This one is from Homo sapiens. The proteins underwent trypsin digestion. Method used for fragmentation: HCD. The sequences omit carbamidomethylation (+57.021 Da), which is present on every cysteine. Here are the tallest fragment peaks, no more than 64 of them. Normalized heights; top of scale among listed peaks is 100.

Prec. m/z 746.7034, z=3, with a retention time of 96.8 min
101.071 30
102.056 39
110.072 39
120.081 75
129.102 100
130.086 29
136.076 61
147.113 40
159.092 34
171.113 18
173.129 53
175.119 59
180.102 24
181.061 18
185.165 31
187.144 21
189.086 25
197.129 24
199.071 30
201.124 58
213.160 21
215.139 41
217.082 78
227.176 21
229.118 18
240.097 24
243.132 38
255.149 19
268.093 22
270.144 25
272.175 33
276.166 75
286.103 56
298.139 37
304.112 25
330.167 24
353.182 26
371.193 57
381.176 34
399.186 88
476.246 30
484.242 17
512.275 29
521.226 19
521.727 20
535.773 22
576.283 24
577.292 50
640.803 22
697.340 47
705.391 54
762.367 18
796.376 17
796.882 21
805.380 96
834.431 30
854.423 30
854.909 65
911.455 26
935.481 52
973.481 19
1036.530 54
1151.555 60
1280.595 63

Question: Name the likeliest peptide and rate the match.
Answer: ESSLLVSELEDTTEKTAETR (confidence 0.99)

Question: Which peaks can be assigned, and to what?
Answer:
  102.056 a1
  173.129 int(SL-CO)
  175.119 y1
  185.165 int(LV-CO)
  189.086 a2
  199.071 b2-H2O
  201.124 int(SL)
  213.160 int(LV)
  215.139 int(EL-CO)
  217.082 b2
  227.176 int(LL)
  243.132 int(EL)
  276.166 y2
  286.103 b3-H2O
  304.112 b3
  330.167 int(SEL)
  399.186 b4-H2O
  476.246 y4
  512.275 b5-H2O
  576.283 y10 2+
  577.292 y5
  640.803 y11 2+
  697.340 y12 2+
  705.391 y6
  796.376 y14-H2O 2+
  796.882 y14-H2O 2+ iso1
  805.380 y14 2+
  834.431 y7
  854.909 y15 2+
  911.455 y16 2+
  935.481 y8
  1036.530 y9
  1151.555 y10
  1280.595 y11

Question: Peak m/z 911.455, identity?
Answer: m/z 911.455 corresponds to y16 2+, i.e. the last 16 residues (LVSELEDTTEKTAETR), charge 2+.

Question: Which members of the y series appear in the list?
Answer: y1, y2, y4, y5, y6, y7, y8, y9, y10, y11, y12, y14, y15 and y16.

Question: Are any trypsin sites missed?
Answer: 1 missed, following K15.